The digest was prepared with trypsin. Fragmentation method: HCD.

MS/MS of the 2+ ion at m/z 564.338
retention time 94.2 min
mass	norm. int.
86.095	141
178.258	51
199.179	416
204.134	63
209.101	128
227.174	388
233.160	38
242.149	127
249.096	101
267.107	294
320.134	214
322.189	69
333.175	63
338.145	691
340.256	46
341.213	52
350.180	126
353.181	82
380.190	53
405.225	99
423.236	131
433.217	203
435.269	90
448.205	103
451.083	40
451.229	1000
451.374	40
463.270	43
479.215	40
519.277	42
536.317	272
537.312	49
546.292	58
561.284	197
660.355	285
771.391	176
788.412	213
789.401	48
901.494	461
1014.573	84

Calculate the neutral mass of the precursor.
It is 1126.661 Da, since (m/z − 1.00728) × 2 gives that value.

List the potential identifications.
1. LLLQVLDEGK [firm, 99%]

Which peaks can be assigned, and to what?
y8: 901.494
a2: 199.179
b2: 227.174
y6: 660.355
y7: 788.412
y5: 561.284
y7-NH3: 771.391
imm L/I: 86.095
y4: 448.205
y9: 1014.573
y2: 204.134
y3: 333.175
internal-LQV: 341.213
b3: 340.256

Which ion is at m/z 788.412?
m/z 788.412 is labelled y7, which refers to the last 7 residues (QVLDEGK), charge 1+.

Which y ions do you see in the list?
y2, y3, y4, y5, y6, y7, y8 and y9.

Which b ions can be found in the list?
b2 and b3.

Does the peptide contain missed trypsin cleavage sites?
Missed cleavages: none.